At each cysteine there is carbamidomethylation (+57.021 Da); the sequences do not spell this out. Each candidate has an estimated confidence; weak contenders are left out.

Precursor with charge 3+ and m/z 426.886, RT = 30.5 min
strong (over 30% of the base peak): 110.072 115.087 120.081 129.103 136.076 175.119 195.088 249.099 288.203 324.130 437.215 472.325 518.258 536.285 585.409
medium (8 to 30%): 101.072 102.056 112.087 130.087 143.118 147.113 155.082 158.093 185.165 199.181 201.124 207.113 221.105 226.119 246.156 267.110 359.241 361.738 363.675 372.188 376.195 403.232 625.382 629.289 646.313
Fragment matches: 175.119 = y1 +R; 288.203 = y2 +L; 403.232 = y3 +D; 518.258 = y4 +D; 646.313 = y5 +Q; 372.188 = y6^2+ +P; 195.088 = b2 +GH; 324.130 = b3 +E; 437.215 = b4 +L; 536.285 = b5 +V; 158.093 = y1-NH3; 629.289 = y5-NH3; 363.675 = y6-NH3^2+; 226.119 = internal PQ; 249.099 = internal HE-H2O; 267.110 = internal HE; 101.072 = imm(Q); 102.056 = imm(E); 110.072 = imm(H); 112.087 = imm(R-NH3)
Leading candidate: GHELVPQDDLR [very high]
Modified residues: none; Formula: C54H87N17O19; Explained intensity: 57%; Cleavages seen: 9 of 10; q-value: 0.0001

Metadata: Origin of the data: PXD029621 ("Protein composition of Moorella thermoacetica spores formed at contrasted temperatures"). Species of origin: Moorella thermoacetica ATCC 39073. Experimental condition: strain: ATCC 39073; material: spores; treatment: sporulation at 55 °C; medium: meat liver agar; extract: total spore protein extract. Proteolysis was carried out with trypsin. Spectra from Exactive Plus, fragmentation method HCD.